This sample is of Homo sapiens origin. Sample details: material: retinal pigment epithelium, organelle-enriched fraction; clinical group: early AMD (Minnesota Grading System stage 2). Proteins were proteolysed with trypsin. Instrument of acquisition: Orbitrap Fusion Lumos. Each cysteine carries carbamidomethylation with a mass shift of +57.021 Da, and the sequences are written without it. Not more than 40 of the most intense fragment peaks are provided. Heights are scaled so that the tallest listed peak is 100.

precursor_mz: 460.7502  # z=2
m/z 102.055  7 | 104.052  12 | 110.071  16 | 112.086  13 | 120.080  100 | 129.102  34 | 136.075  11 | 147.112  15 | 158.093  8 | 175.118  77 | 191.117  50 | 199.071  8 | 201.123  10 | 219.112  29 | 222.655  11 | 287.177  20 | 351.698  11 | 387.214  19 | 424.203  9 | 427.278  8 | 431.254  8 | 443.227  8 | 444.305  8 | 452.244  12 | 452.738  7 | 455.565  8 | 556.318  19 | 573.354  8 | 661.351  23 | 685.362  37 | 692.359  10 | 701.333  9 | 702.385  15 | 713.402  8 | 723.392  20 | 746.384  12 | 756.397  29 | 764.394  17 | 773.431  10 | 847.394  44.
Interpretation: FAEEIRR
P(correct): 0.99
Other possibilities: none found
PTMs: none; Elemental formula: C40H65N13O12; Source protein: Patatin-like phospholipase domain-containing protein 4 (PNPLA4, P41247); Taxon: Homo sapiens; Neutral mass: 919.486 Da; Order taken from the database: I5-R6
Annotation: 120.080 Imm-F, 175.118 y1, 191.117 a2, 685.362 y5-NH3, 219.112 b2, 756.397 y6-NH3, 287.177 y4^2, 387.214 y6^2, 556.318 y4-NH3, 702.385 y5, 112.086 Imm-R-NH3, 746.384 b6, 452.244 p-NH3^2, 351.698 y5^2, 773.431 y6, 444.305 y3, 158.093 y1-NH3, 573.354 y4, 427.278 y3-NH3, 102.055 Imm-E